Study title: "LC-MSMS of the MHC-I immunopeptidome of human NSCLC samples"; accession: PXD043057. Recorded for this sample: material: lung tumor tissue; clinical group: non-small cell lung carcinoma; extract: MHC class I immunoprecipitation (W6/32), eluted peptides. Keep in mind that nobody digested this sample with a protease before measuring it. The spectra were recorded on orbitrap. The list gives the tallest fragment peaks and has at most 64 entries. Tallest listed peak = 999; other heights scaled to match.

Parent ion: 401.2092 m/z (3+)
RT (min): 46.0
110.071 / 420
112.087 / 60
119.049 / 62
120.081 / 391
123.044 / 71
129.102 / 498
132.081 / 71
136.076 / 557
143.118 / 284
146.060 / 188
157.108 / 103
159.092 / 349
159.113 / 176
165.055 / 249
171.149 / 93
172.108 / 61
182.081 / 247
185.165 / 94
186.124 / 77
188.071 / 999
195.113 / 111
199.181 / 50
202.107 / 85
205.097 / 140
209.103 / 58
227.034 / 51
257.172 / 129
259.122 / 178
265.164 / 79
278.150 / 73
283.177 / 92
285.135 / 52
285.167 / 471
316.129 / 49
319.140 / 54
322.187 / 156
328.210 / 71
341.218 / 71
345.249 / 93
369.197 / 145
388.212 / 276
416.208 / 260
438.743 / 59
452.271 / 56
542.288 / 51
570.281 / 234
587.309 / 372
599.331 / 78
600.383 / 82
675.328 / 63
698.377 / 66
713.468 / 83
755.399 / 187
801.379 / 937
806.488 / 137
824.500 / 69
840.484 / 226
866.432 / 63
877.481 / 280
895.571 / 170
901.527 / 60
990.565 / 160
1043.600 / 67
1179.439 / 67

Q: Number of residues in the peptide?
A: A total of 10 residues.

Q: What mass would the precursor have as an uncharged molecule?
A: In daltons, 1200.606, from (m/z − 1.00728) × 3.

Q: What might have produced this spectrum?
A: RQMPGKGLEW (prob. 99%)

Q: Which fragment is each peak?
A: 112.087 is Imm-R-NH3 | 159.092 is Imm-W | 205.097 is y1 | 257.172 is a2 | 283.177 is int(PGK) | 285.167 is b2 | 316.129 is y2-H2O | 369.197 is b7-H2O^2+ | 388.212 is a3 | 416.208 is b3 | 542.288 is a5 | 570.281 is b5 | 698.377 is b6 | 755.399 is b7

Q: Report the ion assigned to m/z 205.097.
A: m/z 205.097 is due to y1, that is, the last residue (W), charge 1+.